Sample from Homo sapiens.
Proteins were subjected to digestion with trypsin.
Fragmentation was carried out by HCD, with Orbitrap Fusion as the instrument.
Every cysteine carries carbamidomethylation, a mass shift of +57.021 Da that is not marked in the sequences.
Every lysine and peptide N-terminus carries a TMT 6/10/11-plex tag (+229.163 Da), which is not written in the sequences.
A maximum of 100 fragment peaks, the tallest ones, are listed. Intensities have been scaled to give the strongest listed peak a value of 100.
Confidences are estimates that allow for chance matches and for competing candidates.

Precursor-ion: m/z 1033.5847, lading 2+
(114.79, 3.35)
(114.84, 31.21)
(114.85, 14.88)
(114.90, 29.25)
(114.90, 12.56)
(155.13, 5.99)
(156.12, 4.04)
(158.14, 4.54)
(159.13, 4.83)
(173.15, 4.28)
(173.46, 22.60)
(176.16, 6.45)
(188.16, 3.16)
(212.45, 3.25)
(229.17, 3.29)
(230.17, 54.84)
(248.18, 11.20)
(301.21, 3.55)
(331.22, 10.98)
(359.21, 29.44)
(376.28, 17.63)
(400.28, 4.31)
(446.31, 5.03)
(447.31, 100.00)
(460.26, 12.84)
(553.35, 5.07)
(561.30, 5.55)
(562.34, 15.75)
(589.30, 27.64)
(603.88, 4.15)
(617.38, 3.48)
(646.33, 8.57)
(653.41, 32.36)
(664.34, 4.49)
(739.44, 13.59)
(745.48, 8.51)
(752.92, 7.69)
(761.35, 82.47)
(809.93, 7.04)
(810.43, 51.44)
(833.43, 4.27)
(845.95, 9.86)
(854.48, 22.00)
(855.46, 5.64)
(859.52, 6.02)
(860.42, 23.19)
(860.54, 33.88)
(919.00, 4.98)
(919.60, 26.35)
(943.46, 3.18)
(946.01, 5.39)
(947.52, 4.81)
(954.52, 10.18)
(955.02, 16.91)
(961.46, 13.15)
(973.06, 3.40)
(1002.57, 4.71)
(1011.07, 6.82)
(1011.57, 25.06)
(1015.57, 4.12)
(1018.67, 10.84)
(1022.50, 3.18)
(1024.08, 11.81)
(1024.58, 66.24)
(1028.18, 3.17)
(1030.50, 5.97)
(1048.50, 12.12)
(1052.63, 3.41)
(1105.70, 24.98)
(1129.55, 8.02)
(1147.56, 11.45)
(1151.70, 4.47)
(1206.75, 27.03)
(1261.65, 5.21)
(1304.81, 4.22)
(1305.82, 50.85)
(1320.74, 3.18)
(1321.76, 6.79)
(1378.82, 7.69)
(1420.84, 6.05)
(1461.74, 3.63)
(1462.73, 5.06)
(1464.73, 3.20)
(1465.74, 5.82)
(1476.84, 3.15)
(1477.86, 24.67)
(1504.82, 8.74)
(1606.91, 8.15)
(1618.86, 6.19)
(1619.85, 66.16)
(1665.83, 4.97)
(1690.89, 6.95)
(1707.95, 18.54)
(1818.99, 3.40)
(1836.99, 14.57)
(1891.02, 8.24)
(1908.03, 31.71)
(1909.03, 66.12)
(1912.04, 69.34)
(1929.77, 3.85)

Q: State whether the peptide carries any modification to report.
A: No modifications to list.

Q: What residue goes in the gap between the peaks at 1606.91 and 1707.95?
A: The step is 101.04; threonine (T) has residue mass 101.05 and matches it.

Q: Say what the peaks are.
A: 376.28 y1 +K, 447.31 y2 +A, 562.34 y3 +D, 919.60 y4 +K, 1018.67 y5 +V, 1105.70 y6 +S, 553.35 y6++, 1206.75 y7 +T, 603.88 y7++, 1305.82 y8 +V, 653.41 y8++, 1420.84 y9 +D, 1477.86 y10 +G, 739.44 y10++, 1606.91 y11 +E, 1707.95 y12 +T, 854.48 y12++, 359.21 b1 +E, 460.26 b2 +T, 589.30 b3 +E, 646.33 b4 +G, 761.35 b5 +D, 860.42 b6 +V, 961.46 b7 +T, 1048.50 b8 +S, 1147.56 b9 +V, 1504.82 b10 +K, 752.92 b10++, 1619.85 b11 +D, 810.43 b11++, 1690.89 b12 +A, 845.95 b12++, 943.46 b7-H2O, 1129.55 b9-H2O, 331.22 a1, 561.30 a3, 1024.58 prec-H2O++, 230.17 whole tag

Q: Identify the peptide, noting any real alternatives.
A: ETEGDVTSVKDAK 99%

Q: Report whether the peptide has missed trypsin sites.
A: Missed cleavage count: 1; located after K10.

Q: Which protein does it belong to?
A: T-complex protein 1 subunit theta (CCT8, P50990), residues 226 to 238.

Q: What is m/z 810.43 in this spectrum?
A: The ion observed at m/z 810.43 is b11++. It represents the first 11 residues (ETEGDVTSVKD), charge 2+.

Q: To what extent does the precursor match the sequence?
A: A theoretical m/z of 1033.5829 puts the error at +1.8 ppm.